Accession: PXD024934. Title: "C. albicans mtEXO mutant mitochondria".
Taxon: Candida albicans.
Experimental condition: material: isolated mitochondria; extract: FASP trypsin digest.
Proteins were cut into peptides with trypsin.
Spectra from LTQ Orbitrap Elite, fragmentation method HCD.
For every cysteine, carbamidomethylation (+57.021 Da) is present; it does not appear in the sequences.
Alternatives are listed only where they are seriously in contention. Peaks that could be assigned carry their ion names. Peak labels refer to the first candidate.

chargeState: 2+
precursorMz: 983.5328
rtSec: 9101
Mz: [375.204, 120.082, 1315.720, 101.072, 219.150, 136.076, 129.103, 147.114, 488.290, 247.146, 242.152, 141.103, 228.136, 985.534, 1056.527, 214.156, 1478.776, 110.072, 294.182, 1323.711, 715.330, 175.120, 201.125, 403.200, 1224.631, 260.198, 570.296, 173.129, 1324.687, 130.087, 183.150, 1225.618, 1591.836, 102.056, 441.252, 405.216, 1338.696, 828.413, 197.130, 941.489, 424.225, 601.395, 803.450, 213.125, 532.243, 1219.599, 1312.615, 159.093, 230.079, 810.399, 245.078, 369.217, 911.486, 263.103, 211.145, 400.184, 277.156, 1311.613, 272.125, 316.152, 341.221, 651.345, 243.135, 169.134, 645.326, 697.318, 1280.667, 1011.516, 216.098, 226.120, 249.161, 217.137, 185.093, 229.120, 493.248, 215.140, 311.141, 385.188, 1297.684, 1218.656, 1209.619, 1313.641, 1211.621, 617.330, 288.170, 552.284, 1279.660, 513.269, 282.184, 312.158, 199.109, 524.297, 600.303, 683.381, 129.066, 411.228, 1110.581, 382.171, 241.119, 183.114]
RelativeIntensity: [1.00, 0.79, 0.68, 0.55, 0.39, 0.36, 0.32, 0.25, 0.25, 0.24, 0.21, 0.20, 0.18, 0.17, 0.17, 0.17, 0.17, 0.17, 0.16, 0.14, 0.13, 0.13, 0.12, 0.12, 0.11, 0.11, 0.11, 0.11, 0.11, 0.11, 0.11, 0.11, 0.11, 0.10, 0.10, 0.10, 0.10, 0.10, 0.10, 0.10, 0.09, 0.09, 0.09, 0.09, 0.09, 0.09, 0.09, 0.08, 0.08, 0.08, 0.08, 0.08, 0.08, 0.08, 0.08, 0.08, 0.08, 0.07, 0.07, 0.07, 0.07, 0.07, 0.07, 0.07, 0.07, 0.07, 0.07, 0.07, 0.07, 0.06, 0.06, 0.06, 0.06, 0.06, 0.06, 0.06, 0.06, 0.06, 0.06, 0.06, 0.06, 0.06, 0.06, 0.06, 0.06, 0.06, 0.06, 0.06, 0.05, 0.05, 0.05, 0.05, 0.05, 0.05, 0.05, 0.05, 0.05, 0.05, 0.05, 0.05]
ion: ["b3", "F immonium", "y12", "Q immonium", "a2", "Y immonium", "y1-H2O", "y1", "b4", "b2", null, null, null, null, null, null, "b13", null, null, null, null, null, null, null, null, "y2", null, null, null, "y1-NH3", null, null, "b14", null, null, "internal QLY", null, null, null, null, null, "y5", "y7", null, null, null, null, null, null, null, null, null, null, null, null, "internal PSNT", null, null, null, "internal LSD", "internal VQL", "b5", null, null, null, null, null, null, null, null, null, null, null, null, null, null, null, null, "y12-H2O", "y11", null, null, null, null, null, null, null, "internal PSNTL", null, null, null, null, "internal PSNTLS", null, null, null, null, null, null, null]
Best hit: FVQLYPSNTLSDLIDIK [99%]
PTMs: none; Chemical formula: C91H144N20O28; Bond coverage: 11 of 16; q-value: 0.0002; Protein match: Uncharacterized protein (SAP190, A0A1D8PR81)